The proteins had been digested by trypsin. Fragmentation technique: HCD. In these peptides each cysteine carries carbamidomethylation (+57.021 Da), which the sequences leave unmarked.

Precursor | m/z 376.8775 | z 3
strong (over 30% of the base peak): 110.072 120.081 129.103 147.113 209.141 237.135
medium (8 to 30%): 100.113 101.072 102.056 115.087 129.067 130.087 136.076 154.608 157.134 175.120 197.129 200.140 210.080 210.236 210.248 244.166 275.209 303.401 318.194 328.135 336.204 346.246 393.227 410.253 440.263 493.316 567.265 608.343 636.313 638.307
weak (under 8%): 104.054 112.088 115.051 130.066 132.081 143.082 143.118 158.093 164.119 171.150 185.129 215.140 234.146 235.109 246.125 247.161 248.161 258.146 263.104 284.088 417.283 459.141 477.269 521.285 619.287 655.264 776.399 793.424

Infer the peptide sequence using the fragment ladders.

For the precursor at m/z 376.8775 in charge state 3+, the neutral mass is 1127.611 Da.

y ladder from the C-terminus, baseline water + proton = 19.018:
y1 147.113: +128.095 = K
y2 275.209: +128.096 = K
y3 346.246: +71.037 = A
y4 493.316: +147.070 = F
y5 608.343: +115.027 = D
y7 793.424: +185.081 = possibly A + N, or G + Q
Remaining mass between the last y ion and MH+: 335.19 = a stretch that the mass alone does not identify

b series, N-terminal end first, starting from the mass of a proton (1.007):
b2 237.135: +236.128 = possibly H + V
b3 336.204: +99.069 = V
b4 393.227: +57.023 = G
b5 521.285: +128.058 = Q
b6 636.313: +115.028 = D

These singly charged ions give only part of the sequence: <236.128>VGQDFAKK.

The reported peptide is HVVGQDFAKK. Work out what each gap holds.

236.128 = HV (calculated 236.127)
The whole peptide comes to 1127.609 Da, against 1127.611 measured.

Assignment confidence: high
Peak annotations: 101.072 (imm Q), 110.072 (imm H), 120.081 (imm F), 129.103 (y(1)-H2O), 130.087 (y(1)-NH3), 147.113 (y(1)), 200.140 (internal-AK), 209.141 (a(2)), 235.109 (internal-DF-CO), 237.135 (b(2)), 247.161 (y(4)^2), 263.104 (internal-DF), 275.209 (y(2)), 318.194 (b(3)-H2O), 336.204 (b(3)), 346.246 (y(3)), 393.227 (b(4)), 493.316 (y(4)), 521.285 (b(5)), 608.343 (y(5)), 619.287 (b(6)-NH3), 636.313 (b(6)), 776.399 (y(7)-NH3), 793.424 (y(7))